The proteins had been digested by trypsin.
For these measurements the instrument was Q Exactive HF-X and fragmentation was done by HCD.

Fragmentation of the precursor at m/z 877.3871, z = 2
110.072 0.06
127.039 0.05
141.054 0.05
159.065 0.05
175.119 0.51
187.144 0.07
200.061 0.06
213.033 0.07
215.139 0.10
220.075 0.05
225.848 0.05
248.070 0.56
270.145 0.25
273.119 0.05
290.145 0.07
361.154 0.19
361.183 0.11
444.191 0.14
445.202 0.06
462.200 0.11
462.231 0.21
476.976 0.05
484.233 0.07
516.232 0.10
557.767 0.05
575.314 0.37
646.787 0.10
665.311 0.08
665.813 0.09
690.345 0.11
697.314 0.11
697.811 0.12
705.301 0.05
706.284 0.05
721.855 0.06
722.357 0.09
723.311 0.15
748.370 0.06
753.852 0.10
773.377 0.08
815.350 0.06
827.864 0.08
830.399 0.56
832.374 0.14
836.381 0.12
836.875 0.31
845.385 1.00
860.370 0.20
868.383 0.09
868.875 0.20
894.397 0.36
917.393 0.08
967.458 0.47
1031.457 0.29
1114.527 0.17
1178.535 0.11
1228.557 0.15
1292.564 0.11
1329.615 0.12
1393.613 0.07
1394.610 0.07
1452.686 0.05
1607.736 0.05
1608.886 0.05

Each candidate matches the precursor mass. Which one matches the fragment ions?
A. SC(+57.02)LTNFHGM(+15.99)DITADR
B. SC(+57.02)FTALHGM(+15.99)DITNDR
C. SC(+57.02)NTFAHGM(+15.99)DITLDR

A
Matched b and y ions: 19 for A, 4 for B and 4 for C.

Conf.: 99%
Fragment assignments: 110.072 immonium H; 175.119 y1; 187.144 LT-CO internal; 215.139 LT internal; 220.075 a2; 248.070 b2; 273.119 y2-NH3; 290.145 y2; 361.154 b3; 361.183 y3; 444.191 b4-H2O; 445.202 y4-NH3; 462.200 b4; 462.231 y4; 484.233 y9-CH4SO++; 516.232 y9++; 575.314 y5; 646.787 y11++; 665.311 y12-CH4SO++; 665.813 y12-CH4SO++ iso1; 690.345 y6; 697.314 y12++; 697.811 y12++ iso1; 705.301 b6-H2O; 706.284 b6-NH3; 721.855 y13-CH4SO++; 722.357 y13-CH4SO++ iso1; 723.311 b6; 753.852 y13++; 773.377 y7-CH4SO; 830.399 y8-CH4SO; 832.374 a7; 845.385 parent-CH4SO++; 860.370 b7; 868.383 parent-H2O++; 868.875 parent-NH3++; 894.397 y8; 917.393 b8; 967.458 y9-CH4SO; 1031.457 y9; 1114.527 y10-CH4SO; 1178.535 y10; 1329.615 y12-CH4SO